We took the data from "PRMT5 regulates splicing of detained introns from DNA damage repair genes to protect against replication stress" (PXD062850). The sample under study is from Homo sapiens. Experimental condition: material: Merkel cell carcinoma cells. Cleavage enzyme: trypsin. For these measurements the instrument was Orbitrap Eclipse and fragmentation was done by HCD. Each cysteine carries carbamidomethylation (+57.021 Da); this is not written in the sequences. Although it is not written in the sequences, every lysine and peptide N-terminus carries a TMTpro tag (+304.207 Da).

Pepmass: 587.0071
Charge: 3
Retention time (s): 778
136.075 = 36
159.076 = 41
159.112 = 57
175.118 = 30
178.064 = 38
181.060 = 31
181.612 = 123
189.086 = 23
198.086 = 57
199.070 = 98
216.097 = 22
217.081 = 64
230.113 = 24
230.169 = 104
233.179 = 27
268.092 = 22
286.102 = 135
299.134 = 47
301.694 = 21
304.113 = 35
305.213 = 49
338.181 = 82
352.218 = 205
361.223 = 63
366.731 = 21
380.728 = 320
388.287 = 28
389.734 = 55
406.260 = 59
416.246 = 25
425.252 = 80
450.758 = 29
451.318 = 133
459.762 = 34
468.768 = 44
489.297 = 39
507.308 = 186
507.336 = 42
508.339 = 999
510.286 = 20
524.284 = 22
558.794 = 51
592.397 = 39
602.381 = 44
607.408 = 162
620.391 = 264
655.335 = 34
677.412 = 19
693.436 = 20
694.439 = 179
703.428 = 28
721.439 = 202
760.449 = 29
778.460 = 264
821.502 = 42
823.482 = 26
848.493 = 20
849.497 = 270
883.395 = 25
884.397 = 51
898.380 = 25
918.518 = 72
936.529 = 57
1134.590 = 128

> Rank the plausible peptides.
TTITGASESVGK
ID confidence: high, 99%

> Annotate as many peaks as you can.
159.076 TG internal | 189.086 SE-CO internal | 198.086 GAS-H2O internal | 199.070 SE-H2O internal | 216.097 GAS internal | 217.081 SE internal | 230.113 TGA internal | 286.102 SES-H2O internal | 304.113 SES internal | 305.213 cleaved tag | 406.260 b1 | 451.318 y1 | 489.297 b2-H2O | 507.308 b2 | 508.339 y2 | 592.397 a3 | 602.381 b3-H2O | 607.408 y3 | 620.391 b3 | 677.412 y4-NH3 | 694.439 y4 | 703.428 b4-H2O | 721.439 b4 | 760.449 b5-H2O | 778.460 b5 | 821.502 a6 | 823.482 y5 | 849.497 b6 | 918.518 b7-H2O | 936.529 b7 | 1134.590 b9-H2O

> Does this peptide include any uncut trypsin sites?
No missed sites.

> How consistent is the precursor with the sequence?
Computed m/z 587.0080, giving -1.5 ppm error.

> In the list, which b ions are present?
b1, b2, b3, b4, b5, b6 and b7.

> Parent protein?
UBX domain-containing protein 7 (UBXN7, O94888), residues 21 to 32.